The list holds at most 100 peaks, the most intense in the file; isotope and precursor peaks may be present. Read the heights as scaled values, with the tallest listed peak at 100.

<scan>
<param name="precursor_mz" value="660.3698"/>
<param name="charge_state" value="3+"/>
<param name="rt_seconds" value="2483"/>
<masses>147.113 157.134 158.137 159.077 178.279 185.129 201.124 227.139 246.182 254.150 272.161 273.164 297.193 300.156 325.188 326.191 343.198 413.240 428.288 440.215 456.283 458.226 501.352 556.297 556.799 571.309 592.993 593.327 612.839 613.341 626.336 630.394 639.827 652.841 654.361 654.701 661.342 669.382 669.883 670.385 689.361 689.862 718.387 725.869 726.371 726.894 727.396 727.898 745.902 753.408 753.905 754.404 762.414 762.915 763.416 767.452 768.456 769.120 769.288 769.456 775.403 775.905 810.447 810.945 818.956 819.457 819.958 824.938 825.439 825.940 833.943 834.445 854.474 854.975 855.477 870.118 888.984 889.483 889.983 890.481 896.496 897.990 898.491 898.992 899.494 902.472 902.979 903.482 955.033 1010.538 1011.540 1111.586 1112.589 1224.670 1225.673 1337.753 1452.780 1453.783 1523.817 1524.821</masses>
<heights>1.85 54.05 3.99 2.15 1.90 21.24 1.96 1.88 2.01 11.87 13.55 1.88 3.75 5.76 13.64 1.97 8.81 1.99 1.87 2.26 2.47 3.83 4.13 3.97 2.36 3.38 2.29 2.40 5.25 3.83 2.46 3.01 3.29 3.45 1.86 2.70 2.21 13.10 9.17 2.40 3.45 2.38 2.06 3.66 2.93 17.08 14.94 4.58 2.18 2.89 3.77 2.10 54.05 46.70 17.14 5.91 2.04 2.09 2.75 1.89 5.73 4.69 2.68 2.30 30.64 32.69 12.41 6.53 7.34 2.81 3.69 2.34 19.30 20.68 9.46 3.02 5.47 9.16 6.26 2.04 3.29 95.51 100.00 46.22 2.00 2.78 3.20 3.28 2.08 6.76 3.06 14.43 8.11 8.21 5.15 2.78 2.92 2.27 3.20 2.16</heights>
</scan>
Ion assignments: y1 at 147.113, y2 at 246.182, y4 at 501.352, y5 at 630.394, y6 at 767.452, y7 at 896.496, y8 at 1010.538, y9 at 1111.586, y9^2 at 556.297, y10 at 1224.670, y10^2 at 612.839, y11 at 1337.753, y11^2 at 669.382, y12 at 1452.780, y12^2 at 726.894, y13 at 1523.817, y13^2 at 762.414, y14^2 at 818.956, y15^2 at 854.474, y16^2 at 897.990, b2 at 185.129, b3 at 272.161, b4 at 343.198, b5 at 456.283, y12-NH3^2 at 718.387, y13-H2O^2 at 753.408, y13-NH3^2 at 753.905, y14-NH3^2 at 810.447, y16-H2O^2 at 888.984, y16-NH3^2 at 889.483, b3-H2O at 254.150, b4-H2O at 325.188, a2 at 157.134, a5 at 428.288, prec-H2O^3 at 654.361, prec-NH3^3 at 654.701, int. SA at 159.077, int. LS at 201.124, int. IAD at 300.156, int. IADL at 413.240, int. LTNE at 458.226, a2 13C at 158.137, b3 13C at 273.164, b4-H2O 13C at 326.191, y9^2 13C at 556.799, y10^2 13C at 613.341, y11^2 13C at 669.883, y11^2 13C2 at 670.385, y12^2 13C at 727.396, y12^2 13C2 at 727.898, y13-NH3^2 13C at 754.404, y13^2 13C at 762.915, y13^2 13C2 at 763.416, y6 13C at 768.456, y6 13C2 at 769.456, y14-NH3^2 13C at 810.945, y14^2 13C at 819.457, y14^2 13C2 at 819.958, y15^2 13C at 854.975, y15^2 13C2 at 855.477, y16-NH3^2 13C at 889.983, y16-NH3^2 13C2 at 890.481, y16^2 13C at 898.491, y16^2 13C2 at 898.992, y16^2 13C3 at 899.494, y8 13C at 1011.540, y9 13C at 1112.589, y10 13C at 1225.673, y12 13C at 1453.783, y13 13C at 1524.821
Peptide call: ALSAIADLLTNEHERVVK [0.99]
Elemental formula: C86H147N25O28
Precursor mass error: +1.4 ppm
Matched intensity: 90%
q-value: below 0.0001
Protein match: Catenin delta-1 (CTNND1, O60716)
Taxon: Homo sapiens
Order not fixed by the main ion series: A1-L2, R15-V16

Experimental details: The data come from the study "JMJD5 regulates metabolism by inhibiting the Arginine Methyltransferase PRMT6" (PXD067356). Species in the dataset: Homo sapiens and Mus musculus. Sample details: genotype: JMJD5 wild type. Proteins were subjected to digestion with trypsin. Run on Orbitrap Fusion Lumos, fragmented with HCD.